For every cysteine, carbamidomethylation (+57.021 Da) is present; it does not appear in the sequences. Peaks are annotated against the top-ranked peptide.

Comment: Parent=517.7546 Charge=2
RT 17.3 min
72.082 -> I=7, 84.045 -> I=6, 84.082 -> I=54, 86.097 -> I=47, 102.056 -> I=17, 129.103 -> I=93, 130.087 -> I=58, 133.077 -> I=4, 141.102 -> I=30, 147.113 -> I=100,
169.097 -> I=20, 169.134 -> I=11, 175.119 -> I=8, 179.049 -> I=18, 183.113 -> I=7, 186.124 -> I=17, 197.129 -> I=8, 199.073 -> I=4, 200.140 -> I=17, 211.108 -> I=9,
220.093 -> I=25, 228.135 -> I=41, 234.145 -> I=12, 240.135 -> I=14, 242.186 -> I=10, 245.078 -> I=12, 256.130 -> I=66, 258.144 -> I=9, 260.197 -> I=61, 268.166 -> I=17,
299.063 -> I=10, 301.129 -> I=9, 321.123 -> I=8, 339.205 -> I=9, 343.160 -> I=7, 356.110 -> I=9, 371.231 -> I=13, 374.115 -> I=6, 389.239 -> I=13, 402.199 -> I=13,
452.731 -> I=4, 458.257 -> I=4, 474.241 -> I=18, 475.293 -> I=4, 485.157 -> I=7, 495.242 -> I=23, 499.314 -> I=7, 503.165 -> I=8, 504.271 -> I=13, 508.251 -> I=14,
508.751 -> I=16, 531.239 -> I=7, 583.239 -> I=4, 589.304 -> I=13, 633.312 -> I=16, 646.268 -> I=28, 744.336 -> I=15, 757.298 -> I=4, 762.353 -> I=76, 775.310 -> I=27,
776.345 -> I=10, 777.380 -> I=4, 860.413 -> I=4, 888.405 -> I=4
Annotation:
immonium V	72.082
immonium E-H2O	84.045
immonium K-NH3	84.082
immonium L/I	86.097
immonium E	102.056
y1-H2O+	129.103
y1-NH3+	130.087
y1+	147.113
b2-H2O+	199.073
AVG internal	228.135
y2-H2O+	242.186
y2+	260.197
y3-H2O+	371.231
y3+	389.239
y9++	474.241
y4+	504.271
p-H2O++	508.751
b6+	531.239
b7+	646.268
b8-H2O+	757.298
b8+	775.310
b9+	888.405
Proposed sequence: SEAVGSDEIK (confidence 70%)
Neutral mass: 1033.495 Da

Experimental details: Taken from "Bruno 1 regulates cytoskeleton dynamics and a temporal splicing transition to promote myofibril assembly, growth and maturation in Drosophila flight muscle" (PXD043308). The sample material stems from Drosophila melanogaster. Sample details: material: flight muscle. Protease for the digest: trypsin. Fragmentation: HCD; instrument: Q Exactive HF.